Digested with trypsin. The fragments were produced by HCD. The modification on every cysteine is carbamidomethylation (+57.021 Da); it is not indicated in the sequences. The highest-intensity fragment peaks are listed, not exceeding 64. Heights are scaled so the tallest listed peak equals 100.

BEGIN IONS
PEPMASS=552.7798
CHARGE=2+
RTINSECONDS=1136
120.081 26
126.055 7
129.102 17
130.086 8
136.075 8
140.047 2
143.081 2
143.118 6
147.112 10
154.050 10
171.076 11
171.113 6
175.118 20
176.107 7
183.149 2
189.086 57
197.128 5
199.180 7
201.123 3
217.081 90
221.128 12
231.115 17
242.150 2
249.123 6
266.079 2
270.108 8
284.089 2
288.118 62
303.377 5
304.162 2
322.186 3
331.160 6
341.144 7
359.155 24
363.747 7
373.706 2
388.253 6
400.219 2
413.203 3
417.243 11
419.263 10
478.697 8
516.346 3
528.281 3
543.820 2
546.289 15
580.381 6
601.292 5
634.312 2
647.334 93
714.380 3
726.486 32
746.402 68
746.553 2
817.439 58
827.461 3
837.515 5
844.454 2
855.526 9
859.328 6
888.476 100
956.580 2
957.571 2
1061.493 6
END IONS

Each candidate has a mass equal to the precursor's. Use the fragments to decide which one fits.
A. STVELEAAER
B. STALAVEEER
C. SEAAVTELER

C; SEAAVTELER.

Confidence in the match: 0.99
Fragment matches:
y(1) 175.12
y(2) 304.16
y(3) 417.24
y(4) 546.29
y(5) 647.33
y(6) 746.40
y(6)^2 373.71
y(7) 817.44
y(8) 888.48
b(2) 217.08
b(3) 288.12
b(4) 359.16
y(3)-NH3 400.22
y(4)-H2O 528.28
b(3)-H2O 270.11
b(4)-H2O 341.14
a(2) 189.09
a(4) 331.16
internal AA 143.08
internal AV-CO 143.12
internal AV 171.11
internal VT 201.12
internal AAV 242.15